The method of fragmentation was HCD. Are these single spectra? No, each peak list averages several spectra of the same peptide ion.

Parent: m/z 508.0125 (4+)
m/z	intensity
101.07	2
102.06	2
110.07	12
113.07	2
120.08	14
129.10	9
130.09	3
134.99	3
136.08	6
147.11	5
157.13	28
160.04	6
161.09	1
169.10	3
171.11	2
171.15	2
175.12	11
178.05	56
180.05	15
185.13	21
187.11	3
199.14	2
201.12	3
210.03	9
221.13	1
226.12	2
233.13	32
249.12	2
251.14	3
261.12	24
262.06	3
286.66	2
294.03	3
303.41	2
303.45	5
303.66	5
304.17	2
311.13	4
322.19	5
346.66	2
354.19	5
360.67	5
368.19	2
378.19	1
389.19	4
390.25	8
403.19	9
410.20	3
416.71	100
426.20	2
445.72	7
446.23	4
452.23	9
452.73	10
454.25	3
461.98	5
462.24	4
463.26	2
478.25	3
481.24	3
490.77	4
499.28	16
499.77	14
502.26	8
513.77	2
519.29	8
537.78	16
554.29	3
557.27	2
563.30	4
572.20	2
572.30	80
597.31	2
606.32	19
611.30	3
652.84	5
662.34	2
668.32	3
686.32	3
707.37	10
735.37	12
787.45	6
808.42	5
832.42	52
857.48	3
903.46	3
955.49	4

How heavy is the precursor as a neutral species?
A neutral mass of 2028.021 Da follows from (m/z − 1.00728) × 4.

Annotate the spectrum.
y1 (175.12), y3 (390.25), y4 (519.29), y5 (606.32), y5++ (303.66), y6 (707.37), y6++ (354.19), y7 (808.42), y8 (955.49), y8++ (478.25), y9++ (513.77), y10++ (563.30), y17++++ (461.98), b2 (185.13), b3 (322.19), b7 (668.32), b8++ (403.19), b9++ (452.73), b10++ (502.26), b11++ (537.78), y4-H2O++ (251.14), y10-H2O++ (554.29), b13-H2O++ (652.84), a2 (157.13), immonium E (102.06), immonium H (110.07), immonium F (120.08), y5++ isotope (304.17), y17++++ isotope (462.24)

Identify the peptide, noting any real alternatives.
LAHAM[+15.9949]GAHVVAFTTSESKR, almost certain